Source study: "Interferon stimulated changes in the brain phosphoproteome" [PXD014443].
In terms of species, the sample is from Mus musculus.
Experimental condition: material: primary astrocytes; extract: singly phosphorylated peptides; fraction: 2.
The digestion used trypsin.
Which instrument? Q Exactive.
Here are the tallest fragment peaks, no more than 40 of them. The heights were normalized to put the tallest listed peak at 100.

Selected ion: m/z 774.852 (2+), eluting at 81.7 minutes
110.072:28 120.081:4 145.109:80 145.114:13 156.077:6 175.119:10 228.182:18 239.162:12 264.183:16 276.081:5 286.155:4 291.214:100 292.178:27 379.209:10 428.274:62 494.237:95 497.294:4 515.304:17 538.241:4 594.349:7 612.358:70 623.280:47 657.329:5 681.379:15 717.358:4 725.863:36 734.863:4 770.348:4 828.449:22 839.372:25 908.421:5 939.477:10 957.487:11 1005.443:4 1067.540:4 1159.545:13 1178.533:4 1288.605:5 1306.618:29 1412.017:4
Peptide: (+144.10)-FSDEFS(+79.97)PSHK(+144.10) (0.99)
Mods: an iTRAQ 4-plex tag on the N-terminus, phosphorylation on S6 and an iTRAQ 4-plex tag on K10
Elemental formula: C61[13C]6H98N15[15N]2O23P
Matched intensity: 83%
Backbone bonds with an ion: 9 of 9
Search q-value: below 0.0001
Organism: Mus musculus
Precursor neutral mass: 1547.689 Da
Order taken from the database: none
Peak identities:
* 291.214 = y1
* 428.274 = y2
* 515.304 = y3
* 612.358 = y4
* 292.178 = b1
* 379.209 = b2
* 494.237 = b3
* 623.280 = b4
* 770.348 = b5
* 497.294 = y3-H2O
* 594.349 = y4-H2O
* 681.379 = y5-H3PO4
* 828.449 = y6-H3PO4
* 908.421 = y6-H2O
* 957.487 = y7-H3PO4
* 1159.545 = y9-H3PO4
* 839.372 = b6-H3PO4
* 264.183 = a1
* 725.863 = prec-H3PO4++
* 110.072 = imm(H)
* 120.081 = imm(F)
* 145.109 = cleaved tag